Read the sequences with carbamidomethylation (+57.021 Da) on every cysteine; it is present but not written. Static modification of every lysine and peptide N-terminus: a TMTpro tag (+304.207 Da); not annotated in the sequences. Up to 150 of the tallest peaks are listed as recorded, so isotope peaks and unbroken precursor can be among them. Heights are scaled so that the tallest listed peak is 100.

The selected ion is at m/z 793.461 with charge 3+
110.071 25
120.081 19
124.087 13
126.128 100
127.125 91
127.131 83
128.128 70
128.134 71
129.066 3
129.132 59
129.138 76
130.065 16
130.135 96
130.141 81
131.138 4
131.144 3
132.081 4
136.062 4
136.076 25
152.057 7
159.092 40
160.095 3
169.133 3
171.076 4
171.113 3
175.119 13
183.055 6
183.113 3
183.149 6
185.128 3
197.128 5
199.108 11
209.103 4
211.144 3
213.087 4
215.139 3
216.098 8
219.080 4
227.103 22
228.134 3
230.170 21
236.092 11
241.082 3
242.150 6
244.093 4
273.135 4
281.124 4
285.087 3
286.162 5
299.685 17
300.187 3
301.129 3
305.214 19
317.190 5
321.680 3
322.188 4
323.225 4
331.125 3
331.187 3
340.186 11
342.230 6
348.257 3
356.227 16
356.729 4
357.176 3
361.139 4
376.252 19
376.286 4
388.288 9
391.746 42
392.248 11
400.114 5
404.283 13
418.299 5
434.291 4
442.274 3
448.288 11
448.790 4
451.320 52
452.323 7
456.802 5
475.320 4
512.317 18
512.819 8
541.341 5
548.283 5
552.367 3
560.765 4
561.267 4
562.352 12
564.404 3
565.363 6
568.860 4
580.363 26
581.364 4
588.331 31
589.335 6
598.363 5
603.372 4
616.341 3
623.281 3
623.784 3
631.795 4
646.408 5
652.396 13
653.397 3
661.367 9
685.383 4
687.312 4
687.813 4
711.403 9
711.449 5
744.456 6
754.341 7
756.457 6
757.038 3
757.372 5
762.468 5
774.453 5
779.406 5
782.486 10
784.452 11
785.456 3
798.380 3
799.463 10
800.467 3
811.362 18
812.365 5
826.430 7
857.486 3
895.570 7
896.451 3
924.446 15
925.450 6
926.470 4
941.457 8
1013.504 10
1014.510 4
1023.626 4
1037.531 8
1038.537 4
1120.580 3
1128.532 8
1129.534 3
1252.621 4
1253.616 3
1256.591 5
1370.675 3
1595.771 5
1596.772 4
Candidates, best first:
- VHGLALQISENLFSNK	99%
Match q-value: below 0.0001 | Neutral mass: 2377.361 Da | Stretches of unproven order: S9-L12
Fragment annotation:
451.320 → y1 +K
565.363 → y2 +N
652.396 → y3 +S
799.463 → y4 +F
404.283 → b1 +V
541.341 → b2 +H
598.363 → b3 +G
299.685 → b3^2+
711.449 → b4 +L
356.227 → b4^2+
782.486 → b5 +A
391.746 → b5^2+
895.570 → b6 +L
448.288 → b6^2+
1023.626 → b7 +Q
512.317 → b7^2+
568.860 → b8^2+ +I
434.291 → y1-NH3
603.372 → b9-H2O^2+
376.286 → a1
242.150 → int(GLA)
331.125 → int(SEN)
357.176 → int(ENL)
110.071 → imm. H
120.081 → imm. F
305.214 → whole tag
126.128 → reporter ion
127.125 → reporter ion
127.131 → reporter ion
128.128 → reporter ion
128.134 → reporter ion
129.132 → reporter ion
129.138 → reporter ion
130.135 → reporter ion
130.141 → reporter ion
131.138 → reporter ion
131.144 → reporter ion
300.187 → b3^2+ M+1
356.729 → b4^2+ M+1
392.248 → b5^2+ M+1
448.790 → b6^2+ M+1
452.323 → y1 M+1
512.819 → b7^2+ M+1
653.397 → y3 M+1
800.467 → y4 M+1
Likely also present: APDPVPELQDSFYAELQR (3+, m/z 793.74): y1 175.119, b3 588.331, y5 616.341, b4 685.383, y6 779.406, b5 784.452, y7 926.470, y8 1013.504, y9 1128.532, y10 1256.591, y13 1595.771

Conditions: The origin of the sample is Homo sapiens. Proteolytic enzyme: trypsin. The peptide ions were fragmented by HCD; the mass spectrometer was Orbitrap Exploris 480.